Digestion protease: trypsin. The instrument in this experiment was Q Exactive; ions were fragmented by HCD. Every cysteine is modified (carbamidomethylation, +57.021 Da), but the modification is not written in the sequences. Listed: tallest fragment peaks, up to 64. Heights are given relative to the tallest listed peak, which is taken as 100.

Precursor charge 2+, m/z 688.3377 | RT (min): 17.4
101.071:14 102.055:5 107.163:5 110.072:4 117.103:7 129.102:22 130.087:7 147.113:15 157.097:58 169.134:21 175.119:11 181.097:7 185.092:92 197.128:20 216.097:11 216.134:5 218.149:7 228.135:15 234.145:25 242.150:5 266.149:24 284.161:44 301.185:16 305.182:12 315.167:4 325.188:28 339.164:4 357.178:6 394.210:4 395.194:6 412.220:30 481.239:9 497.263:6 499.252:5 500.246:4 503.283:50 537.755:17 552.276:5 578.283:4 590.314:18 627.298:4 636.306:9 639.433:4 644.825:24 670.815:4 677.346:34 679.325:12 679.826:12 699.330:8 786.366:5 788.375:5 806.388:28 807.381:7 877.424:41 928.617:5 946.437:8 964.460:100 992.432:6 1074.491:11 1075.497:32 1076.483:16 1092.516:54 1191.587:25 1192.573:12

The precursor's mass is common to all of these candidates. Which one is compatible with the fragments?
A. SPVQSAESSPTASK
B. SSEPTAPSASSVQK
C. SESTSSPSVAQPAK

A - SPVQSAESSPTASK.

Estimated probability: 99%
Peak annotations: 101.071: Q immonium; 102.055: E immonium; 129.102: y1-H2O; 130.087: y1-NH3; 147.113: y1; 157.097: a2; 169.134: internal PV-CO; 185.092: b2; 197.128: internal PV; 216.097: internal QS; 216.134: y2-H2O; 228.135: internal VQ; 234.145: y2; 266.149: b3-H2O; 284.161: b3; 305.182: y3; 315.167: internal VQS; 325.188: internal PVQ; 357.178: internal SPTA; 394.210: b4-H2O; 395.194: b4-NH3; 412.220: b4; 481.239: b5-H2O; 499.252: b5; 503.283: y5; 537.755: y11-H2O^2+; 552.276: b6-H2O; 590.314: y6; 636.306: y13-NH3^2+; 644.825: y13^2+; 677.346: y7; 679.826: parent-NH3^2+; 699.330: b7; 786.366: b8; 788.375: y8-H2O; 806.388: y8; 877.424: y9; 964.460: y10; 1075.497: y11-NH3; 1092.516: y11; 1191.587: y12